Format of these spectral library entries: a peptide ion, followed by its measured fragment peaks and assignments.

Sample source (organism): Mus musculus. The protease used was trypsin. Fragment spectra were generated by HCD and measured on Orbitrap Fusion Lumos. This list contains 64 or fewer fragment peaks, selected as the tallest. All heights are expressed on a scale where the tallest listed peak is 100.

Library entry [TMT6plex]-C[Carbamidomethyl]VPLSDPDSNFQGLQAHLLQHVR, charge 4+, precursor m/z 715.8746
	120.08; I=6 "imm. F"
	175.12; I=8 "y1"
	178.20; I=7
	183.15; I=5
	185.09; I=6 "DP-CO internal"
	202.08; I=3 "SN internal"
	213.09; I=16 "DP internal"
	230.17; I=5 "intact tag"
	231.14; I=11
	274.19; I=4 "y2"
	276.13; I=3 "FQ internal"
	280.17; I=3
	282.11; I=2 "SDP-H2O internal"
	293.66; I=4
	299.17; I=3 "QGL internal"
	300.12; I=6 "SDP internal"
	362.21; I=7 "a1"
	390.20; I=47 "b1"
	394.22; I=3 "y3-NH3"
	395.19; I=3
	396.15; I=3
	397.14; I=3
	398.26; I=4
	411.25; I=10 "y3"
	413.20; I=6 "PLSD internal"
	414.16; I=4 "PDSN internal"
	451.77; I=4 "y7(2+)"
	461.27; I=21 "a2"
	488.27; I=3
	489.27; I=100 "b2"
	539.31; I=13 "y4"
	542.81; I=2 "y9-NH3(2+)"
	561.23; I=3 "PDSNF internal"
	586.32; I=3 "b3"
	636.37; I=9 "y11(2+)"
	652.39; I=22 "y5"
	671.41; I=6 "a4"
	691.39; I=3
	691.89; I=9 "y12-NH3(2+)"
	699.41; I=17 "b4"
	765.47; I=22 "y6"
	768.43; I=3 "b5-H2O"
	773.93; I=4 "y13(2+)"
	774.43; I=5 "y13(2+) M+1"
	786.44; I=8 "b5"
	830.95; I=2 "y14(2+)"
	866.46; I=3
	874.47; I=5 "y15(2+)"
	874.97; I=6 "y15(2+) M+1"
	883.45; I=3 "b6-H2O"
	901.46; I=41 "b6"
	902.53; I=25 "y7"
	923.47; I=2 "y16-NH3(2+)"
	931.98; I=3 "y16(2+)"
	973.57; I=26 "y8"
	980.51; I=4 "y17(2+)"
	981.01; I=7 "y17(2+) M+1"
	1084.60; I=4 "y9-NH3"
	1101.63; I=19 "y9"
	1214.71; I=5 "y10"
	1254.71; I=3 "y11-NH3"
	1271.73; I=22 "y11"
	1382.77; I=3 "y12-NH3"
	1399.79; I=8 "y12"
Confidence: high

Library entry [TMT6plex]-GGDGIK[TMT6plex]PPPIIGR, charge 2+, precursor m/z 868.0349
	175.12; I=26 "y1"
	178.20; I=18
	178.20; I=90
	188.16; I=7
	230.17; I=67 "intact tag"
	304.16; I=25
	315.26; I=7
	343.25; I=9
	345.22; I=10 "y3"
	348.19; I=8
	376.28; I=9
	405.25; I=7 "PPPI internal"
	414.29; I=7
	459.24; I=54 "b3"
	479.81; I=7
	487.27; I=8
	493.81; I=16 "b6(2+)"
	516.26; I=16 "b4"
	528.37; I=16 "GIK[TMT6plex] internal"
	542.33; I=20 "b7(2+)"
	553.87; I=8 "y8(2+)"
	555.36; I=7 "y5"
	558.31; I=11
	576.86; I=12
	592.38; I=8
	601.35; I=17 "a5"
	615.38; I=6
	617.29; I=34
	625.39; I=17
	629.35; I=25 "b5"
	635.39; I=6 "y6-NH3"
	638.92; I=65 "y10(2+)"
	652.41; I=21 "y6"
	681.93; I=11
	688.33; I=9
	688.83; I=9
	689.43; I=12
	695.93; I=20 "b10(2+)"
	732.44; I=23 "y7-NH3"
	738.47; I=8
	749.47; I=100 "y7"
	752.47; I=13 "b11(2+)"
	789.98; I=11
	790.98; I=10
	842.48; I=6
	859.03; I=19 "p-H2O(2+)"
	859.52; I=17 "p-NH3(2+)"
	892.35; I=7
	958.61; I=21 "a6"
	986.60; I=74 "b6"
	1089.70; I=7 "y8-NH3"
	1106.72; I=17 "y8"
	1118.54; I=11
	1118.70; I=9
	1121.71; I=9
	1276.83; I=64 "y10"
	1374.83; I=6 "y11-NH3"
	1391.86; I=7 "y11"
	1505.90; I=16
	1559.91; I=10
	1560.91; I=14
	1562.93; I=18
	1576.94; I=47
	1579.95; I=73
Confidence: high

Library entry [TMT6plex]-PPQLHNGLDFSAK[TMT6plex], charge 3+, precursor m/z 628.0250
	120.08; I=7 "imm. F"
	172.07; I=5 "NG internal"
	178.20; I=13
	186.15; I=3
	188.16; I=3
	223.16; I=4 "LH-CO internal"
	230.17; I=53 "intact tag"
	235.11; I=5 "FS internal"
	251.15; I=3 "LH internal"
	252.11; I=8 "HN internal"
	276.67; I=5
	309.13; I=3 "HNG internal"
	327.22; I=4 "b1"
	376.28; I=43 "y1"
	377.19; I=4
	387.74; I=18
	401.74; I=16 "b5(2+)"
	410.26; I=4
	436.25; I=4
	441.30; I=13
	444.77; I=4
	447.31; I=35 "y2"
	458.76; I=23 "b6(2+)"
	473.33; I=3
	487.27; I=29 "b7(2+)"
	520.22; I=3
	521.31; I=8
	521.81; I=13
	524.34; I=20 "a3"
	529.82; I=5
	530.32; I=8
	534.34; I=53 "y3"
	537.24; I=3
	552.33; I=79 "b3"
	592.82; I=10 "b9-NH3(2+)"
	593.32; I=11 "b9-NH3(2+) M+1"
	601.33; I=10 "b9(2+)"
	601.83; I=22
	637.42; I=46 "a4"
	665.42; I=100 "b4"
	679.37; I=4
	680.37; I=4
	681.41; I=48 "y4"
	709.88; I=3
	774.48; I=9 "a5"
	796.44; I=50 "y5"
	802.48; I=12 "b5"
	806.42; I=4
	827.45; I=3
	909.52; I=9 "y6"
	966.54; I=21 "y7"
	967.55; I=23 "y7 M+1"
	1046.54; I=4
	1063.56; I=4 "y8-NH3"
	1064.56; I=6
	1080.59; I=15 "y8"
	1081.59; I=22
	1097.63; I=4
	1098.63; I=9
	1100.64; I=4
	1101.64; I=7
	1202.66; I=3
	1218.65; I=4
	1556.84; I=4
Confidence: high

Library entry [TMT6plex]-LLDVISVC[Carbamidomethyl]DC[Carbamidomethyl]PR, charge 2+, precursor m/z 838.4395
	120.08; I=10
	133.04; I=5 "imm. C(cam)"
	136.08; I=8
	158.09; I=5 "y1-NH3"
	173.15; I=6
	175.12; I=18 "y1"
	176.16; I=5
	178.20; I=5
	178.20; I=48
	186.15; I=5
	188.16; I=5
	230.17; I=100 "intact tag"
	255.15; I=23 "y2-NH3"
	272.17; I=17 "y2"
	276.07; I=6
	301.21; I=5
	315.26; I=28 "a1"
	343.25; I=40 "b1"
	376.28; I=26
	415.18; I=7 "y3-NH3"
	432.20; I=56 "y3"
	436.10; I=6 "C[Carbamidomethyl]DC[Carbamidomethyl] internal"
	456.34; I=15 "b2"
	473.33; I=7
	547.23; I=5 "y4"
	571.37; I=75 "b3"
	670.43; I=29 "b4"
	677.42; I=5
	707.26; I=6 "y5"
	776.45; I=5
	783.52; I=16 "b5"
	784.52; I=17
	806.33; I=5 "y6"
	829.94; I=4
	852.54; I=6 "b6-H2O"
	853.54; I=11
	870.55; I=10 "b6"
	871.55; I=11 "b6 M+1"
	893.36; I=12 "y7"
	894.36; I=13 "y7 M+1"
	947.50; I=5
	951.61; I=6 "b7-H2O"
	952.61; I=6 "b7-H2O M+1"
	970.62; I=5
	1006.44; I=11 "y8"
	1007.45; I=19
	1093.60; I=6
	1105.51; I=27 "y9"
	1106.51; I=55
	1220.54; I=10 "y10"
	1221.54; I=28
	1245.68; I=13
	1333.62; I=10 "y11"
	1334.62; I=45
	1405.70; I=5
	1447.71; I=18
	1501.72; I=5
	1504.73; I=15
	1518.74; I=14
	1518.87; I=6
	1519.74; I=22
	1521.75; I=40
	1521.88; I=7
	1522.75; I=46
Confidence: high

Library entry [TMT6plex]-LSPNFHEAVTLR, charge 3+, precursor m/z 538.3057
	120.08; I=38 "imm. F"
	157.13; I=2
	158.09; I=5 "y1-NH3"
	175.12; I=21 "y1"
	178.20; I=3
	187.14; I=6 "TL-CO internal"
	201.09; I=3 "EA internal"
	212.10; I=7 "PN internal"
	215.14; I=5 "TL internal"
	230.17; I=11 "intact tag"
	232.14; I=3
	239.11; I=4 "HE-CO internal"
	249.10; I=3 "HE-H2O internal"
	250.18; I=5
	254.15; I=3 "AVT-H2O internal"
	257.14; I=4 "FH-CO internal"
	267.11; I=8 "HE internal"
	271.18; I=7 "y2-NH3"
	272.16; I=4 "AVT internal"
	285.13; I=5 "FH internal"
	288.20; I=3 "y2"
	315.26; I=7 "a1"
	320.14; I=3 "HEA-H2O internal"
	338.15; I=3 "HEA internal"
	343.25; I=18 "b1"
	365.18; I=3
	372.22; I=8 "y3-NH3"
	376.28; I=4
	383.19; I=4
	389.25; I=7 "y3"
	395.22; I=3
	402.29; I=5 "a2"
	412.28; I=6 "b2-H2O"
	413.23; I=13 "y7(2+)"
	430.29; I=59 "b2"
	440.75; I=11
	449.26; I=10
	463.26; I=10 "b6(2+)"
	488.32; I=13 "y4"
	513.78; I=3
	523.34; I=4
	527.78; I=18 "b7(2+)"
	544.37; I=4
	559.36; I=63 "y5"
	563.30; I=11 "b8(2+)"
	592.32; I=3 "y10(2+)"
	594.38; I=2
	596.36; I=3
	613.39; I=21 "a4"
	641.38; I=100 "b4"
	644.37; I=3
	654.35; I=4 "b10-H2O(2+)"
	670.39; I=12 "y6-H2O"
	688.40; I=97 "y6"
	691.43; I=5
	698.38; I=6
	700.33; I=4
	760.46; I=68 "a5"
	788.45; I=63 "b5"
	825.46; I=35 "y7"
	835.44; I=3
	972.53; I=9 "y8"
	1086.57; I=4 "y9"
	1183.62; I=4 "y10"
Confidence: high

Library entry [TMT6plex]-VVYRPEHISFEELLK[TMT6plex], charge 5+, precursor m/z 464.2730
	120.08; I=19 "imm. F"
	158.04; I=2
	178.20; I=3
	178.20; I=8
	207.11; I=6 "SF-CO internal"
	230.17; I=16 "intact tag"
	235.11; I=2 "SF internal"
	241.08; I=4 "EE-H2O internal"
	245.18; I=2 "y2(2+)"
	248.18; I=3
	249.12; I=2 "FE-CO internal"
	256.15; I=2
	259.09; I=4 "EE internal"
	277.12; I=3 "FE internal"
	301.24; I=3 "a1"
	329.24; I=5 "b1"
	331.25; I=3
	359.25; I=2 "y1-NH3"
	361.88; I=2
	370.88; I=4 "b7(3+)"
	374.24; I=2 "b4(2+)"
	375.27; I=2
	376.28; I=100 "y1"
	399.24; I=2
	428.31; I=3 "b2"
	431.58; I=12
	437.59; I=20 "b9(3+)"
	471.27; I=6
	473.29; I=2
	477.28; I=2
	486.61; I=4 "b10(3+)"
	487.29; I=19 "b6(2+)"
	489.36; I=38 "y2"
	529.62; I=2 "b11(3+)"
	533.82; I=2
	541.82; I=18
	547.30; I=5 "b7-NH3(2+)"
	555.32; I=2
	555.82; I=57 "b7(2+)"
	559.33; I=3
	591.37; I=2 "b3"
	598.36; I=15
	603.85; I=2 "b8-NH3(2+)"
	612.36; I=15 "b8(2+)"
	633.88; I=3
	638.36; I=2
	640.87; I=3
	641.88; I=7
	646.87; I=29 "b9-H2O(2+)"
	655.87; I=35 "b9(2+)"
	706.41; I=3
	715.41; I=14
	720.40; I=6 "b10-H2O(2+)"
	729.41; I=17 "b10(2+)"
	730.45; I=2 "b4-NH3"
	779.93; I=12
	785.42; I=2 "b11-NH3(2+)"
	793.93; I=29 "b11(2+)"
	844.45; I=7
	858.45; I=14 "b12(2+)"
	956.54; I=5 "b6-NH3"
	973.56; I=2 "b6"
	1110.63; I=4 "b7"
	1404.74; I=2
Confidence: high